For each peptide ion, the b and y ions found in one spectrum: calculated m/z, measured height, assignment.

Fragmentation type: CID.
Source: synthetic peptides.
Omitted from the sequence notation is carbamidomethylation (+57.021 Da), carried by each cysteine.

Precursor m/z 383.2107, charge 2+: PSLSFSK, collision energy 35
- [668.361, 6] y6
- [619.309, 16] b6
- [581.329, 100] y5
- [532.277, 7] b5
- [468.245, 4] y4
- [334.684, 78] y6++
- [298.176, 29] b3
- [291.168, 7] y5++
- [234.145, 21] y2
- [185.092, 75] b2
- [147.113, 21] y1

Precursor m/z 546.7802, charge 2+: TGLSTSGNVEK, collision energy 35
- [991.505, 2] y10
- [946.448, 8] b10
- [934.484, 11] y9
- [821.400, 100] y8
- [817.405, 6] b9
- [734.368, 49] y7
- [633.320, 40] y6
- [496.256, 3] y10++
- [489.267, 4] y4
- [467.746, 16] y9++
- [460.240, 7] b5
- [375.224, 6] y3
- [359.193, 17] b4
- [276.155, 8] y2
- [272.160, 24] b3
- [159.076, 2] b2

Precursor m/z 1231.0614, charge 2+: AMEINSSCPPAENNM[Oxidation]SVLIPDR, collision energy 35
- [1961.840, 10] b18
- [1902.868, 5] y17
- [1848.756, 10] b17
- [1815.836, 6] y16
- [1728.804, 13] y15
- [1662.656, 3] b15
- [1568.774, 100] y14
- [1515.620, 1] b14
- [1471.721, 5] y13
- [1401.577, 3] b13
- [1374.668, 3] y12
- [1303.631, 6] y11
- [1287.534, 5] b12
- [1195.543, 3] y21++
- [1174.589, 14] y10
- [1158.492, 5] b11
- [1130.023, 3] y20++
- [1065.501, 2] y19++
- [1060.546, 5] y9
- [1008.959, 9] y18++
- [990.402, 2] b9
- [946.503, 3] y8
- [908.422, 1] y16++
- [893.349, 9] b8
- [864.906, 2] y15++
- [799.467, 4] y7
- [784.891, 5] y14++
- [712.435, 2] y6
- [646.286, 1] b6
- [613.367, 16] y5
- [559.254, 1] b5
- [500.283, 11] y4
- [387.199, 47] y3

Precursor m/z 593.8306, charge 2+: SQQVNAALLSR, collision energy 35
- [1012.542, 9] b10
- [971.563, 100] y9
- [925.510, 35] b9
- [843.505, 57] y8
- [812.426, 31] b8
- [744.436, 76] y7
- [699.342, 19] b7
- [630.393, 23] y6
- [628.305, 19] b6
- [559.356, 26] y5
- [557.268, 14] b5
- [550.315, 13] y10++
- [488.319, 44] y4
- [486.285, 26] y9++
- [443.225, 39] b4
- [375.235, 39] y3
- [372.722, 2] y7++
- [344.156, 20] b3
- [262.151, 29] y2
- [216.098, 33] b2
- [175.119, 5] y1

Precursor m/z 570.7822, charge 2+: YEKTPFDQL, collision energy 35
- [1009.463, 8] b8
- [977.494, 7] y8
- [881.404, 27] b7
- [848.451, 100] y7
- [766.377, 15] b6
- [720.356, 41] y6
- [619.309, 50] y5
- [522.256, 39] y4
- [505.235, 67] b8++
- [441.206, 18] b7++
- [421.208, 18] b3
- [375.187, 6] y3
- [293.113, 47] b2
- [260.160, 7] y2

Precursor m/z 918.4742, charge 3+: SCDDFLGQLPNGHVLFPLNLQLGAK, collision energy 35
- [1449.858, 2] y13
- [1312.799, 5] y12
- [1304.558, 5] b12
- [1268.636, 1] b23++
- [1253.676, 39] y23++
- [1247.536, 2] b11
- [1240.126, 3] b22++
- [1213.730, 11] y11
- [1196.163, 11] y22++
- [1183.583, 4] b21++
- [1138.649, 19] y21++
- [1133.493, 5] b10
- [1119.554, 2] b20++
- [1100.646, 15] y10
- [1065.115, 41] y20++
- [1063.012, 3] b19++
- [1036.440, 17] b9
- [1008.573, 100] y19++
- [1005.991, 1] b18++
- [980.062, 6] y18++
- [953.578, 27] y9
- [949.449, 2] b17++
- [900.922, 39] b16++
- [859.491, 72] y16++
- [856.525, 3] y8
- [827.388, 10] b15++
- [810.965, 4] y15++
- [795.298, 4] b7
- [770.846, 6] b14++
- [753.943, 7] y14++
- [743.441, 6] y7
- [738.276, 9] b6
- [725.432, 6] y13++
- [721.312, 4] b13++
- [656.903, 2] y12++
- [629.398, 4] y6
- [625.192, 6] b5
- [607.369, 7] y11++
- [550.827, 4] y10++
- [516.314, 2] y5
- [478.124, 5] b4
- [477.293, 3] y9++
- [428.766, 1] y8++
- [388.255, 1] y4
- [363.097, 3] b3
- [275.171, 1] y3

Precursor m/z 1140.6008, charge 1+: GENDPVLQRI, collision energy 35
- [1009.506, 2] b9
- [954.537, 4] y8
- [725.467, 100] y6
- [612.262, 18] b6

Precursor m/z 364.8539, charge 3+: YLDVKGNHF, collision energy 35
- [474.210, 8] y4
- [465.246, 44] y8++
- [464.238, 19] b8++
- [408.704, 48] y7++
- [392.182, 31] b3
- [351.190, 100] y6++
- [310.176, 2] b5++
- [303.145, 5] y2
- [301.656, 3] y5++
- [277.155, 14] b2
- [237.608, 4] y4++
- [166.086, 11] y1

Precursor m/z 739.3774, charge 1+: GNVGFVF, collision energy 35
- [574.298, 100] b6
- [568.313, 12] y5
- [475.230, 45] b5
- [469.245, 4] y4
- [412.223, 2] y3

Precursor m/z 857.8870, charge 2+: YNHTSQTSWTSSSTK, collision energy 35
- [1568.661, 1] b14
- [1467.614, 1] b13
- [1437.661, 7] y13
- [1380.582, 1] b12
- [1300.602, 47] y12
- [1293.549, 3] b11
- [1206.517, 7] b10
- [1199.554, 59] y11
- [1112.522, 16] y10
- [1105.470, 7] b9
- [984.463, 28] y9
- [919.390, 4] b8
- [883.416, 22] y8
- [832.358, 11] b7
- [796.384, 12] y7
- [776.355, 8] y14++
- [731.311, 11] b6
- [719.334, 100] y13++
- [610.304, 16] y6
- [603.252, 4] b5
- [516.220, 8] b4
- [509.257, 9] y5
- [422.225, 4] y4
- [415.172, 9] b3
- [335.193, 3] y3

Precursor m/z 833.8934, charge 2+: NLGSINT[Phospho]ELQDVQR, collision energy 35
- [1492.668, 7] b13
- [1439.653, 12] y12
- [1382.631, 6] y11
- [1364.609, 4] b12
- [1295.599, 16] y10
- [1265.541, 11] b11
- [1182.515, 31] y9
- [1150.514, 21] b10
- [1068.472, 13] y8
- [1022.455, 15] b9
- [909.371, 8] b8
- [887.458, 24] y7
- [780.329, 28] b7
- [776.872, 81] y13++
- [758.416, 67] y6
- [720.330, 63] y12++
- [691.819, 13] y11++
- [648.303, 20] y10++
- [645.331, 100] y5
- [599.315, 19] b6
- [591.761, 11] y9++
- [534.740, 8] y8++
- [517.273, 82] y4
- [485.272, 11] b5
- [444.233, 6] y7++
- [402.246, 29] y3
- [372.188, 15] b4
- [303.178, 15] y2
- [285.156, 7] b3

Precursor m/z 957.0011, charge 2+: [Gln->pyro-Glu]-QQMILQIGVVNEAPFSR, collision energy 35
- [1738.883, 2] b16
- [1651.851, 1] b15
- [1542.864, 1] y14
- [1429.780, 10] y13
- [1407.730, 40] b13
- [1336.693, 29] b12
- [1316.696, 18] y12
- [1207.650, 6] b11
- [1188.637, 29] y11
- [1093.607, 57] b10
- [1075.553, 94] y10
- [1018.532, 12] y9
- [994.539, 46] b9
- [919.463, 59] y8
- [901.485, 11] y16++
- [895.471, 27] b8
- [838.449, 100] b7
- [837.456, 6] y15++
- [820.395, 75] y7
- [771.936, 2] y14++
- [725.365, 21] b6
- [715.394, 8] y13++
- [706.352, 15] y6
- [658.852, 2] y12++
- [597.307, 47] b5
- [594.822, 2] y11++
- [577.309, 47] y5
- [538.280, 2] y10++
- [509.769, 2] y9++
- [506.272, 99] y4
- [484.222, 30] b4
- [460.235, 1] y8++
- [409.219, 4] y3
- [371.138, 16] b3

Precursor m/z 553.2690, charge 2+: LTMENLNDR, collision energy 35
- [992.447, 7] y8
- [931.419, 5] b8
- [891.399, 100] y7
- [816.392, 2] b7
- [760.358, 43] y6
- [702.349, 8] b6
- [631.316, 42] y5
- [589.265, 7] b5
- [517.273, 24] y4
- [496.727, 21] y8++
- [475.222, 19] b4
- [446.203, 69] y7++
- [404.189, 44] y3
- [380.683, 2] y6++
- [346.180, 2] b3
- [290.146, 7] y2
- [215.139, 24] b2
- [175.119, 4] y1

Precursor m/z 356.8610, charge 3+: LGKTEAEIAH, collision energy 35
- [770.368, 2] y7
- [729.378, 2] b7
- [600.335, 3] b6
- [540.278, 6] y5
- [529.298, 2] b5
- [478.246, 100] y9++
- [469.241, 23] y4
- [449.735, 12] y8++
- [421.735, 1] b8++
- [365.193, 2] b7++
- [340.198, 12] y3
- [335.164, 3] y6++
- [300.671, 9] b6++
- [299.208, 1] b3
- [270.642, 12] y5++
- [265.153, 2] b5++
- [227.114, 3] y2
- [200.631, 1] b4++
- [171.113, 4] b2
- [156.077, 8] y1